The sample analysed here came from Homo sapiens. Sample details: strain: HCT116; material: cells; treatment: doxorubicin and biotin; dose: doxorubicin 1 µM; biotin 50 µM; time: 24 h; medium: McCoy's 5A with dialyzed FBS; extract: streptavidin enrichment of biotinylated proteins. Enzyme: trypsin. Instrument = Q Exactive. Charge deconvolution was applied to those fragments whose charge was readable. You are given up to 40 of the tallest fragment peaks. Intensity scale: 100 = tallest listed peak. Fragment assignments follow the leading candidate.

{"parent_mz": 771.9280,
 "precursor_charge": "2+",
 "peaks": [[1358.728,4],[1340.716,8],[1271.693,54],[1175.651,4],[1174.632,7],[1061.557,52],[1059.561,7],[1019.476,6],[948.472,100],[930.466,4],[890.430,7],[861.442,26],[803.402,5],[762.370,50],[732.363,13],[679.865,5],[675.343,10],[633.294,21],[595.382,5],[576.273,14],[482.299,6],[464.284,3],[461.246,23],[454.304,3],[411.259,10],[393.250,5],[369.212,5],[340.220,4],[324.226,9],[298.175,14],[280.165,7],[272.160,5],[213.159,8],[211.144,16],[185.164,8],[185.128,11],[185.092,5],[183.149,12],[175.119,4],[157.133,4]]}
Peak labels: 948.472 is y9, 1271.693 is y12, 1061.557 is y10, 762.370 is y7, 861.442 is y8, 461.246 is y4, 211.144 is int PL, 298.175 is int SPL, 576.273 is y5, 183.149 is int PL-CO, 185.128 is b2, 675.343 is y6, 411.259 is int SPLL, 324.226 is int PLL, 1340.716 is y13-H2O, 1174.632 is y11, 280.165 is int SPL-H2O, 482.299 is b5, 272.160 is b3, 595.382 is b6, 679.865 is y13^2, 185.092 is int SP, 369.212 is b4, 175.119 is y1, 1358.728 is y13, 157.133 is a2, 930.466 is y9-H2O, 454.304 is a5, 464.284 is b5-H2O
Assignment: LASPLLSVSVDGTQR
Assignment confidence: firm, 99%
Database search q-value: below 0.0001
Organism: Homo sapiens
Measured neutral mass: 1541.841 Da